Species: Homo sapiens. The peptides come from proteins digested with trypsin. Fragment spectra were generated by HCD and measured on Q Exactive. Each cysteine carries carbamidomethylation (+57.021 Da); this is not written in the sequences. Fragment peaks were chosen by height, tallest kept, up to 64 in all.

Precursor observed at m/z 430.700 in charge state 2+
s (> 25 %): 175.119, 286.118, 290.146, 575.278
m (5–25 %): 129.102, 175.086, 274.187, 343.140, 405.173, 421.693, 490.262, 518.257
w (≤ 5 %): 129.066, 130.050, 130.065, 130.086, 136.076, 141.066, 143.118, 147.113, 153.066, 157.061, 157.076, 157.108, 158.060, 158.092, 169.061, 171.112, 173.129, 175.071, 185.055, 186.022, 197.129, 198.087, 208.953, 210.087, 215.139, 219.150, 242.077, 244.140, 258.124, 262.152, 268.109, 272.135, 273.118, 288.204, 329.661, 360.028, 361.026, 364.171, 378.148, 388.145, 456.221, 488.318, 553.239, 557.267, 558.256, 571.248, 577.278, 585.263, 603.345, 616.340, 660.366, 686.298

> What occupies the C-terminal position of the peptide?
It is arginine (R).

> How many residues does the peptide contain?
A total of 7 residues.

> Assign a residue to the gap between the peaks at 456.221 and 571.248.
The peaks are 115.027 apart, matching aspartate (D) with residue mass 115.027.

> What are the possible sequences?
NNNIDDR
Certainty: highly likely, 90%
Lower-ranked matches: none

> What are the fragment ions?
175.12 (y(1)), 290.15 (y(2)), 405.17 (y(3)), 518.26 (y(4)), 343.14 (b(3)), 456.22 (b(4)), 571.25 (b(5)), 157.11 (y(1)-H2O), 158.09 (y(1)-NH3), 272.14 (y(2)-H2O), 273.12 (y(2)-NH3), 388.15 (y(3)-NH3), 553.24 (b(5)-H2O), 421.69 (precursor-H2O++)